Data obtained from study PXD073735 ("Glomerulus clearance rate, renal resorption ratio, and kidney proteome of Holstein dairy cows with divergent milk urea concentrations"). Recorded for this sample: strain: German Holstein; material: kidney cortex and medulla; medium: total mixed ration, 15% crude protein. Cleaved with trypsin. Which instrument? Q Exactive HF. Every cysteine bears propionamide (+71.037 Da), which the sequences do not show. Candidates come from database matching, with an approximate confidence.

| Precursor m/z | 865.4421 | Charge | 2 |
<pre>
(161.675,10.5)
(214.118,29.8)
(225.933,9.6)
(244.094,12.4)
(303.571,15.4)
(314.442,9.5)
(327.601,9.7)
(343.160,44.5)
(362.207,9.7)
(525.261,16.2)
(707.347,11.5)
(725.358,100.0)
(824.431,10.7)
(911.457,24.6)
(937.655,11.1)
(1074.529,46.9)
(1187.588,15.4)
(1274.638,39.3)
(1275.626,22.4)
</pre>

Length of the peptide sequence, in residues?
Number of residues: 15.

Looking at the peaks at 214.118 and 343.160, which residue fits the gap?
Difference 129.042, in line with glutamate (E) (residue mass 129.043).

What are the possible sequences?
VNELSLYSVPEHQSK
Est. probability: 99%
Could also be: none in contention

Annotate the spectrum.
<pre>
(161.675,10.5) [unassigned]
(214.118,29.8) [b(2)]
(225.933,9.6) [unassigned]
(244.094,12.4) [internal NE]
(303.571,15.4) [unassigned]
(314.442,9.5) [unassigned]
(327.601,9.7) [unassigned]
(343.160,44.5) [b(3)]
(362.207,9.7) [y(3)]
(525.261,16.2) [b(5)-18]
(707.347,11.5) [y(6)-18]
(725.358,100.0) [y(6)]
(824.431,10.7) [y(7)]
(911.457,24.6) [y(8)]
(937.655,11.1) [unassigned]
(1074.529,46.9) [y(9)]
(1187.588,15.4) [y(10)]
(1274.638,39.3) [y(11)]
(1275.626,22.4) [unassigned]
</pre>

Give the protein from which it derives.
MICOS complex subunit MIC26 (APOO, Q148H0), residues 37 to 51.

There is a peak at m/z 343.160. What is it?
What appears at m/z 343.160 is b(3), namely the first 3 residues (VNE), charge 1+.

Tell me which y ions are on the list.
y3, y6, y7, y8, y9, y10 and y11.

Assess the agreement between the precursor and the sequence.
The calculated value is m/z 865.4414, and the resulting error is +0.8 ppm.